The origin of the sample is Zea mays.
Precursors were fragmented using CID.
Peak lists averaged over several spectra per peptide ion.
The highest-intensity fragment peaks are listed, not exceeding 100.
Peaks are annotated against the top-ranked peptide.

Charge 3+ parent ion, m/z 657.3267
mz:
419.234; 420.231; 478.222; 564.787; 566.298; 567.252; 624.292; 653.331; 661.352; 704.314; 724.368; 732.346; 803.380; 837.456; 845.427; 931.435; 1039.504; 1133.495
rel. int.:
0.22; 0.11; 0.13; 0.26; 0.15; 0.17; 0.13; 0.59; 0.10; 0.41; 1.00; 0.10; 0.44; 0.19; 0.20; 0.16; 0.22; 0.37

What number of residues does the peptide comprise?
17 residues.

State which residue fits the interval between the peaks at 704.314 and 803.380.
The gap comes to 99.066. The residue that fits is valine (V), residue mass 99.068.

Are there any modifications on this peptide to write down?
No, none to report.

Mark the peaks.
ion	m/z
y3	419.234
y4	566.298
y5	653.331
y6	724.368
y7	837.456
y9	1039.504
b4	478.222
b6	704.314
b7	803.380
b8	931.435
b10	1133.495
b10++	567.252
y3 isotope	420.231

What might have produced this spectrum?
KFSDPEVQSDIASFPFR
Confidence in the match: firm

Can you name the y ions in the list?
y3, y4, y5, y6, y7 and y9.

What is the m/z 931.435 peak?
m/z 931.435, ion b8, the first 8 residues (KFSDPEVQ), charge 1+.